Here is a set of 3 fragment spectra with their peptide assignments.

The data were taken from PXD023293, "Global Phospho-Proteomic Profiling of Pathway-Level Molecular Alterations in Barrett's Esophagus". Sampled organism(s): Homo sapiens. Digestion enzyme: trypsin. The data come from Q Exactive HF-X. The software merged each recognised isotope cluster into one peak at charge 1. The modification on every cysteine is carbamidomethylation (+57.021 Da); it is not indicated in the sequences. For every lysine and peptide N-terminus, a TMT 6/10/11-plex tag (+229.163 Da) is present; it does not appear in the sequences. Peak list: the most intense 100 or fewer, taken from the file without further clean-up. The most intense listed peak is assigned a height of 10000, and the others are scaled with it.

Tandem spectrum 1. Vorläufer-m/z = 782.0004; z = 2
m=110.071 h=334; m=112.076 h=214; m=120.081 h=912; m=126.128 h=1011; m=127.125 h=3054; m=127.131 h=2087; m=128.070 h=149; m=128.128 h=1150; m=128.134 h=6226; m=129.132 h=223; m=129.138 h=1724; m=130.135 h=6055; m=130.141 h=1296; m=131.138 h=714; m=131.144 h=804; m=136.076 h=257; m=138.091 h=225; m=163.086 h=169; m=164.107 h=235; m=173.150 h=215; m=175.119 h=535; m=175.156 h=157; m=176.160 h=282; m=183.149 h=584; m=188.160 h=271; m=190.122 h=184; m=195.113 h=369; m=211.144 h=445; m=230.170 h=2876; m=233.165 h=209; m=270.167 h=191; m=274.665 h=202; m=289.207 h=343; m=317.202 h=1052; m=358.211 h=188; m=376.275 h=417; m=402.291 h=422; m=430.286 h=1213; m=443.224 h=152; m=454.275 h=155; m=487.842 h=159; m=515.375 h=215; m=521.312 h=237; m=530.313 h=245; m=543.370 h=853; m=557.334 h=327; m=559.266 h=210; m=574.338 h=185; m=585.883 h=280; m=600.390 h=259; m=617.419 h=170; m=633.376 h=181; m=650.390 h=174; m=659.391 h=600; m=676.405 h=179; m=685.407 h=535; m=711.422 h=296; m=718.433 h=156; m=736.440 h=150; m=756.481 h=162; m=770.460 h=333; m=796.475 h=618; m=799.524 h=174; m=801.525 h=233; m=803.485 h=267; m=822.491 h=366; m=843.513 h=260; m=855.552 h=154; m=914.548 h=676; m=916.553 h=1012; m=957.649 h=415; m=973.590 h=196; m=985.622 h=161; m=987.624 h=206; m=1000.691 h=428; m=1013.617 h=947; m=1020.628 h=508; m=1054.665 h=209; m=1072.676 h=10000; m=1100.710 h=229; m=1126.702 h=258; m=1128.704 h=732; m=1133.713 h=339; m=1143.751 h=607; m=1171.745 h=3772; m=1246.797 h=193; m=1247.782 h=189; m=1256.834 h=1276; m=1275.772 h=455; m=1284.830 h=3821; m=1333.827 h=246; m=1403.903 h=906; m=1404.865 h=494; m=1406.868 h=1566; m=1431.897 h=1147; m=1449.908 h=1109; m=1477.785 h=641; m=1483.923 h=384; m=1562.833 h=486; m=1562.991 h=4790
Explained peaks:
1020.628  y7
1133.713  y8
1246.797  y9
317.202  b1
430.286  b2
543.370  b3
600.390  b4
957.649  b5
1072.676  b6
1171.745  b7
1284.830  b8
1431.897  b9
1054.665  b6-H2O
289.207  a1
402.291  a2
515.375  a3
1143.751  a7
1256.834  a8
1403.903  a9
1562.991  precursor
530.313  int GKD
120.081  Imm-F
230.170  whole tag
126.128  tag reporter
127.125  tag reporter
127.131  tag reporter
128.128  tag reporter
128.134  tag reporter
129.132  tag reporter
129.138  tag reporter
130.135  tag reporter
130.141  tag reporter
131.138  tag reporter
131.144  tag reporter
Likeliest peptide: SLLGKDVLFL (prob. 99%)
Bond coverage: 9 of 9; Order not shown by the fragments: none

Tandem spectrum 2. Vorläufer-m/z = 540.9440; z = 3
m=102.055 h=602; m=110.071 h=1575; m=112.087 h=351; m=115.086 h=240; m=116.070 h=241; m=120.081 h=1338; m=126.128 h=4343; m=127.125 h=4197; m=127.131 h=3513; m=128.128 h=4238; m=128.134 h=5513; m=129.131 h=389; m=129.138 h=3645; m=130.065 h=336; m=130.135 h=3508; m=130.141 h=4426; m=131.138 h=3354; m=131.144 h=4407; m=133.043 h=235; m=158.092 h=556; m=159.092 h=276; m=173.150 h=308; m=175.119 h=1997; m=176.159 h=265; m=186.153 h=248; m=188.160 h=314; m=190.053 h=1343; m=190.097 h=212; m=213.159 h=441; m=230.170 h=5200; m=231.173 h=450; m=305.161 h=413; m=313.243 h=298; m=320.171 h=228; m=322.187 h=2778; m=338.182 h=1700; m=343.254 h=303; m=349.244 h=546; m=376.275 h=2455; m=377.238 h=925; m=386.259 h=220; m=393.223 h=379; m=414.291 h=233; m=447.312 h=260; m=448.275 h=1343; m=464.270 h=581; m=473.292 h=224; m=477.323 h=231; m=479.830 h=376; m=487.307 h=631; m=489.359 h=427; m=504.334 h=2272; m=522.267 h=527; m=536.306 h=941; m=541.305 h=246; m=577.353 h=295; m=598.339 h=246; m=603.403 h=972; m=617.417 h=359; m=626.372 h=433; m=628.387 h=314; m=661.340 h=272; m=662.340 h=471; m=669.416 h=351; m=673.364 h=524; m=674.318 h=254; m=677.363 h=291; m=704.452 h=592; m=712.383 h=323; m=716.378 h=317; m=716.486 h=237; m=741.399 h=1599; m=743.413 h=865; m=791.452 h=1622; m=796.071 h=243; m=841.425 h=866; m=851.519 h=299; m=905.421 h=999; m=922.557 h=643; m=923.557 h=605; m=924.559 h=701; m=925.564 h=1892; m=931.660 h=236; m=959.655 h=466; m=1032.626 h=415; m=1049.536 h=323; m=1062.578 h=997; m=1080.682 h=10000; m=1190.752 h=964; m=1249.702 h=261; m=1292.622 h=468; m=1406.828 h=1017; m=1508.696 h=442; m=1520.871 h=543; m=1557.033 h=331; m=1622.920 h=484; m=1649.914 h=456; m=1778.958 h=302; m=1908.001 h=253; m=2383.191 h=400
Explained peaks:
376.275  y1
536.306  y2
673.364  y3
377.238  b1
448.275  b2
349.244  a1
110.071  Imm-H
120.081  Imm-F
133.043  Imm-C(cam)
159.092  Imm-W
230.170  whole tag
126.128  tag reporter
127.125  tag reporter
127.131  tag reporter
128.128  tag reporter
128.134  tag reporter
129.131  tag reporter
129.138  tag reporter
130.135  tag reporter
130.141  tag reporter
131.138  tag reporter
131.144  tag reporter
231.173  whole tag 13C
Likeliest peptide: FAPWCGHCK (prob. 90%)
Bond coverage: 5 of 8; Order not shown by the fragments: P3-G6

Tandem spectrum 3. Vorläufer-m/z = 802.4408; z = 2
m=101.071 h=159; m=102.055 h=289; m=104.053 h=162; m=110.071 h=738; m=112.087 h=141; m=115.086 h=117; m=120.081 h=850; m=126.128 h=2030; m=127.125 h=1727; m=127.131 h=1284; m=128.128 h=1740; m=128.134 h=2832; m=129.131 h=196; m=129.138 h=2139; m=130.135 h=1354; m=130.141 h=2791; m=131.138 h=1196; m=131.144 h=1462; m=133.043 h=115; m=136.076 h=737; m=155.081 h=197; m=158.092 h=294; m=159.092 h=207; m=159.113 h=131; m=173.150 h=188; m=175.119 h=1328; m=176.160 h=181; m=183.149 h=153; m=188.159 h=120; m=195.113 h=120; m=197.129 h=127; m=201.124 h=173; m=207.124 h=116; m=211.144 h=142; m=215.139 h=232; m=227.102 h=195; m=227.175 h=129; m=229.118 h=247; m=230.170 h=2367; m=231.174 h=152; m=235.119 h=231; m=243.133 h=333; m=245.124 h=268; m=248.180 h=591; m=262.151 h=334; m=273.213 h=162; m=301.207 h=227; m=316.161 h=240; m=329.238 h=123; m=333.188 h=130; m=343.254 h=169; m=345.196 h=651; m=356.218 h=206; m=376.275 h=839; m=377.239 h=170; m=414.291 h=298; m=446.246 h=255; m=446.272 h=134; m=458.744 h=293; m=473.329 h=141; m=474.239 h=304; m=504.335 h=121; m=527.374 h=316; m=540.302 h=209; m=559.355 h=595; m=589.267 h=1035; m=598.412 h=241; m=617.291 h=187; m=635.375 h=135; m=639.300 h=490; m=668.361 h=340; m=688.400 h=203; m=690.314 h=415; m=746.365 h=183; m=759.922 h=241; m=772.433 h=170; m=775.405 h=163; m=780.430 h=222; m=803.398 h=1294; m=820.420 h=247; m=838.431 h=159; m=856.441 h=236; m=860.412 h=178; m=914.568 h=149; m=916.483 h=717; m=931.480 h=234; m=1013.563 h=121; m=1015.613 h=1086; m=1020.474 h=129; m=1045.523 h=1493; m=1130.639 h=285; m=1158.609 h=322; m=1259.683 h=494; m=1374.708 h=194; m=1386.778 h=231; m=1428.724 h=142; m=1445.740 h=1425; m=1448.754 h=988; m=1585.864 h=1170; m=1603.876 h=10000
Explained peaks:
175.119  y1
262.151  y2
333.188  y3
446.272  y4
559.355  y5
688.400  y6
914.568  y8
1015.613  y9
1130.639  y10
1259.683  y11
345.196  b1
474.239  b2
589.267  b3
690.314  b4
916.483  b6
1045.523  b7
1158.609  b8
158.092  y1-NH3
245.124  y2-NH3
316.161  y3-NH3
446.246  a2
1603.876  precursor
356.218  int LIE
102.055  Imm-E
112.087  Imm-R-NH3
230.170  whole tag
126.128  tag reporter
127.125  tag reporter
127.131  tag reporter
128.128  tag reporter
128.134  tag reporter
129.131  tag reporter
129.138  tag reporter
130.135  tag reporter
130.141  tag reporter
131.138  tag reporter
131.144  tag reporter
231.174  whole tag 13C
Likeliest peptide: DEDTLIEILASR (prob. 99%)
Bond coverage: 10 of 11; Order not shown by the fragments: none